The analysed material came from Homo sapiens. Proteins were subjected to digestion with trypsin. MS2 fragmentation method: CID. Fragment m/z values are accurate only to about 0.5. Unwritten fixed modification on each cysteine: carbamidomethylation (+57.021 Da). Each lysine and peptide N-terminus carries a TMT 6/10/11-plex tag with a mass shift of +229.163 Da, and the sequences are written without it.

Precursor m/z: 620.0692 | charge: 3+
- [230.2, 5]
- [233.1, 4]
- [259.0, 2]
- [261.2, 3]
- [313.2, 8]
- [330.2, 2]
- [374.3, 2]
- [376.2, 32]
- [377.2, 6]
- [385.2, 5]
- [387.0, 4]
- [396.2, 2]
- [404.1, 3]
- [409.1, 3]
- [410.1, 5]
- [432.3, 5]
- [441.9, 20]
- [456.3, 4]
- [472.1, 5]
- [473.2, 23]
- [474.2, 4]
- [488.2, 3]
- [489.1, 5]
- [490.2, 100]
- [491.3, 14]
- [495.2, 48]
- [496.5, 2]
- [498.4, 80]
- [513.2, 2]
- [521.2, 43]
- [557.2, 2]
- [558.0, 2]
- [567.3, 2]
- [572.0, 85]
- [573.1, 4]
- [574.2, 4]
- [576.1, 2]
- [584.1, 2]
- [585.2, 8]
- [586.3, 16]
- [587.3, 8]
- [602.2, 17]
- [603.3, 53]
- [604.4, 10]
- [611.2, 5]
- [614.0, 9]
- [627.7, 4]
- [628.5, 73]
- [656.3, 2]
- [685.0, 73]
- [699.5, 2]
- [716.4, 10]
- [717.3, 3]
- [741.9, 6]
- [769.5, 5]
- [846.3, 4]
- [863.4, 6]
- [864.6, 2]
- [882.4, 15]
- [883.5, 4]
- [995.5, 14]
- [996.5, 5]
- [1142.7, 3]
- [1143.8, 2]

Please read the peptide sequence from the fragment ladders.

The precursor has m/z 620.0692 and charge 3+, which gives a neutral mass of 1857.186 Da.

From the C-terminus, the y series, with water plus one proton (19.018) as its origin:
y1 376.2: +357.2 = K(+229.16)
y2 490.2: +114.0 = N
y3 603.3: +113.1 = L/I
y4 716.4: +113.1 = L/I
y5 863.4: +147.0 = F
Delta (MH+ - last y): 994.8 = a gap of unknown composition

b series read N-terminus first; origin at a proton (1.007):
b? 656.3: +655.3 = a gap of unknown composition
b? 882.4: +226.1 = a gap that may be E + P, or L/I + L/I (this step gives no order)
b? 995.5: +113.1 = L/I
b? 1142.7: +147.2 = F

Together the steps give {655.3}{226.1}LFLLNK, with each open stretch written as its mass. I and L are not distinguished.

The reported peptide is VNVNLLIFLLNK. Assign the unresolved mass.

Gap 655.3 -> (tmt)-VNVN (655.386)
Gap 226.1 -> LL (226.168)
Calculated mass 1857.186 Da; observed 1857.186 Da.

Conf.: very high
Identified fragments:
mz,ion
490.2,y(2)
572.0,b(8)++
498.4,b(7)++
685.0,b(10)++
628.5,b(9)++
603.3,y(3)
376.2,y(1)
473.2,y(2)-NH3
441.9,b(6)++
602.2,y(8)++
586.3,y(3)-NH3
882.4,b(6)
491.3,y(2) M+1
995.5,b(7)
604.4,y(3) M+1
716.4,y(4)
614.0,parent-H2O+++
587.3,y(3)-NH3 M+1
863.4,y(5)
741.9,b(11)++
377.2,y(1) M+1
996.5,b(7) M+1
883.5,b(6) M+1
474.2,y(2)-NH3 M+1
717.3,y(4) M+1
1142.7,b(8)
656.3,b(4)
1143.8,b(8) M+1
864.6,y(5) M+1